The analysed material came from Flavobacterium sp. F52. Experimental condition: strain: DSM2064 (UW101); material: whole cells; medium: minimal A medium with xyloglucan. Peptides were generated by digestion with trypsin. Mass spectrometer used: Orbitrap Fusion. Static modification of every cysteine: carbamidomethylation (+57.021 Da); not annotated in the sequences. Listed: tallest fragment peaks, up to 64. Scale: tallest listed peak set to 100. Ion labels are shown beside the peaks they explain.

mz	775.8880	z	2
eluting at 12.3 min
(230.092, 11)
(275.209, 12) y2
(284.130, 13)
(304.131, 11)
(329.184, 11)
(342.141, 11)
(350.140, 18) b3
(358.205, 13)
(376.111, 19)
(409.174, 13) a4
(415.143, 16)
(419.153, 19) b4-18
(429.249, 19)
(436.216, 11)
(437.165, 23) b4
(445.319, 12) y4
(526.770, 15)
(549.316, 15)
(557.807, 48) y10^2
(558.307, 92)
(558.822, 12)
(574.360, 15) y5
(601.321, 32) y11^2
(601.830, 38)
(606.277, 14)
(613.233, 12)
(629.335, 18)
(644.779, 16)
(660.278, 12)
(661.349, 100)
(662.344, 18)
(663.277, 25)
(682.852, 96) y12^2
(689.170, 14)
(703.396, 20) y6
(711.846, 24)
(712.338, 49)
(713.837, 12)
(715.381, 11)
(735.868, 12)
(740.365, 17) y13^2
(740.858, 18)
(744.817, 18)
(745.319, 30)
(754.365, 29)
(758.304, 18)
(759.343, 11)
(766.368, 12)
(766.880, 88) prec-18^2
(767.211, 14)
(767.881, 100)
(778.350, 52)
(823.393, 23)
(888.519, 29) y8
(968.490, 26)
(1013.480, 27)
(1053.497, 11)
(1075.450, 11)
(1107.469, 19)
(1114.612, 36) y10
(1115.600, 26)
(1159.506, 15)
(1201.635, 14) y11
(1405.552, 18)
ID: ADYSPEGKEEGLKK [99%]
Modifications: none; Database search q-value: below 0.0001